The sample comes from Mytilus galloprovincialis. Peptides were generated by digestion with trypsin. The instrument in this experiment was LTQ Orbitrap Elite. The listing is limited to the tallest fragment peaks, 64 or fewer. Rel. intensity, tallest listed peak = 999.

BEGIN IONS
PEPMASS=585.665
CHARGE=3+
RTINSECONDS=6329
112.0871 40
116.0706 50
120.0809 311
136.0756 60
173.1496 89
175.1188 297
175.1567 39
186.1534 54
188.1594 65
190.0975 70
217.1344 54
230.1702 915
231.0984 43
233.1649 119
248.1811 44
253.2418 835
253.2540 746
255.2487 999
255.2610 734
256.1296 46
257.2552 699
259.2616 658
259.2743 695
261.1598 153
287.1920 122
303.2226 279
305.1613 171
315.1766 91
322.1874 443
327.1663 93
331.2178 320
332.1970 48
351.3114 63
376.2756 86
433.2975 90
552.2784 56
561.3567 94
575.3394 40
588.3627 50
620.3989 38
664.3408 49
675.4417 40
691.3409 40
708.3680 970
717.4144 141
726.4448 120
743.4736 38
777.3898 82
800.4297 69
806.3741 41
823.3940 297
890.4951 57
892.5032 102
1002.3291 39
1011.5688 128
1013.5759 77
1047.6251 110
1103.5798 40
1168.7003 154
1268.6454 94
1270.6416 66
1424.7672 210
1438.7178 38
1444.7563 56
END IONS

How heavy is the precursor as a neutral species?
Neutral mass: 1753.973 Da; formula: (m/z − 1.00728) × 3.

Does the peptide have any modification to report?
Yes, namely a TMT 6/10/11-plex tag on the N-terminus, a TMT 6/10/11-plex tag on K4 and deamidation on N5.

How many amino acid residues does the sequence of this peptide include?
11 residues.

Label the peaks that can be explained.
175.1188: y1, 322.1874: y2, 552.2784: y4, 708.3680: y6, 823.3940: y7, 1424.7672: y10, 331.2178: b1, 575.3394: b3, 1047.6251: b5, 305.1613: y2-NH3, 691.3409: y6-NH3, 806.3741: y7-NH3, 303.2226: a1, 717.4144: int(PFK[+229.1629]N[+0.9840]), 112.0871: Imm-R-NH3, 120.0809: Imm-F, 230.1702: cleaved tag

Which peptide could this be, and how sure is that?
[+229.1629]-TPFK[+229.1629]N[+0.9840]GVTEFR (0.99)